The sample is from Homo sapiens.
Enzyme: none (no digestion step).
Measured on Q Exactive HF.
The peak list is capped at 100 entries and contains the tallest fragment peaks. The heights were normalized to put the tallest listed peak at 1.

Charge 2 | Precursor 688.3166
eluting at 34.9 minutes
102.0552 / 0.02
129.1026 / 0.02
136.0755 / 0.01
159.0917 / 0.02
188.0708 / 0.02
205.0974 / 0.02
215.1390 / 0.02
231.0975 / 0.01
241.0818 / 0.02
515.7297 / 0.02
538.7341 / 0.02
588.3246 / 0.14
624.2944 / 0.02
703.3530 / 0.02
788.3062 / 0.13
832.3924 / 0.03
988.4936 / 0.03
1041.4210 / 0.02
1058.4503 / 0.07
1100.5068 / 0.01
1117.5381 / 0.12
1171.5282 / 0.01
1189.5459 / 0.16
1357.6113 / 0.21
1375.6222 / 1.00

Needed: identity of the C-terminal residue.
Residue: tryptophan (W).

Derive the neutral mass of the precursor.
It is 1374.619 Da, since (m/z − 1.00728) × 2 gives that value.

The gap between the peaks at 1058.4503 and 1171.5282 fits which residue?
Here the gap is 113.0779, a match for leucine or isoleucine (L/I) with its residue mass of 113.0841.

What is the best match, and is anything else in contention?
EEEREDNRLW
Posterior probability: 99%

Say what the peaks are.
a1 at 102.0552 | Imm-W at 159.0917 | y1 at 205.0974 | a2 at 231.0975 | b2-H2O at 241.0818 | y4 at 588.3246 | y5 at 703.3530 | b6 at 788.3062 | y6 at 832.3924 | y7 at 988.4936 | b8-NH3 at 1041.4210 | b8 at 1058.4503 | y8-NH3 at 1100.5068 | y8 at 1117.5381 | b9 at 1171.5282 | prec at 1375.6222

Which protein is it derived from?
Protein prune homolog 2 (PRUNE2, Q8WUY3), residues 2873 to 2882.

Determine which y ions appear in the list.
y1, y4, y5, y6, y7 and y8.

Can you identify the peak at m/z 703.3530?
m/z 703.3530 corresponds to y5, i.e. the last 5 residues (DNRLW), charge 1+.

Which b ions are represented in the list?
b6, b8 and b9.